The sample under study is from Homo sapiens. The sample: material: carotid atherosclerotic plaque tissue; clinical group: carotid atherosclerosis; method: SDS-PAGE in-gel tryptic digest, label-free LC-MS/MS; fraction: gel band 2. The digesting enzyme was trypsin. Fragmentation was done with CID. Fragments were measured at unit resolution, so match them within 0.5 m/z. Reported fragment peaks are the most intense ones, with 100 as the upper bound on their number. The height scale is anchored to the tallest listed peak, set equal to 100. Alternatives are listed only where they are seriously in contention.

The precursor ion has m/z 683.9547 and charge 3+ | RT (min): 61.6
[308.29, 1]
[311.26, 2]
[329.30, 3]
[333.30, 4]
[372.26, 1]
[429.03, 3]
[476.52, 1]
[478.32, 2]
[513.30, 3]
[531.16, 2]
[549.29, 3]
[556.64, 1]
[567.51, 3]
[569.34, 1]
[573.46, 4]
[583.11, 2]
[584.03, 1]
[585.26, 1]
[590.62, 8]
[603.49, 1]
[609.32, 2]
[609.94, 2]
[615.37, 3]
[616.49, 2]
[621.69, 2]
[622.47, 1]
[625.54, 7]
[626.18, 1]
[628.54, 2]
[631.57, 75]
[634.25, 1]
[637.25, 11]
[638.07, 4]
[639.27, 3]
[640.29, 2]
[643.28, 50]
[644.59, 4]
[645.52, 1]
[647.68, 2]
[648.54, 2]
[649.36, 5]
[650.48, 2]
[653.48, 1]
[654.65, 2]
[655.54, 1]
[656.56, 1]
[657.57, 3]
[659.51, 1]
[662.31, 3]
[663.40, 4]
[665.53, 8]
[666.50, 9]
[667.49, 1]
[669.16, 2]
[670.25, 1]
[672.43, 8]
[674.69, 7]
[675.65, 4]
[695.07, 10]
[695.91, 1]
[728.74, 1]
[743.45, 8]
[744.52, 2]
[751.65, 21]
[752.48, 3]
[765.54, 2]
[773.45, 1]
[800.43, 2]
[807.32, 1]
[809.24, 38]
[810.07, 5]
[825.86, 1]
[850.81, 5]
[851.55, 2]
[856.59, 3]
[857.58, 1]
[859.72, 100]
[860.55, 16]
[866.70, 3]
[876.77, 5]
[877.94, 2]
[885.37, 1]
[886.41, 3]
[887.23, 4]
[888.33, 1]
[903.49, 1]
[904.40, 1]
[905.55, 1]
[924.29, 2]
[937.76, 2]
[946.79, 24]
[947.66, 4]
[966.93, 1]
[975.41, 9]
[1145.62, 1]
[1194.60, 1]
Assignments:
615.37 y5
743.45 y7 +GA
856.59 y8 +I
695.07 y12++
751.65 y13++ +I
809.24 y14++ +D
859.72 y15++ +T
946.79 y16++ +C[+71.0371]
631.57 y16+++
333.30 b3 +TGC[+71.0371]
549.29 b5 +TD
662.31 b6 +I
744.52 y7 13C
857.58 y8 13C
Ranked matches:
  TGC[+71.0371]TDINEC[+57.0215]EIGAHNC[+57.0215]GK	90%
Theoretical neutral mass: 2048.8350 Da | Mass error: +3.5 ppm | Intensity explained: 51% | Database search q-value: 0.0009 | Protein: Fibrillin-1 (FBN1, P35555) | Taxon: Homo sapiens | Residues the ladder does not order: T1-G2, N7-E10, G12-A13, H14-K18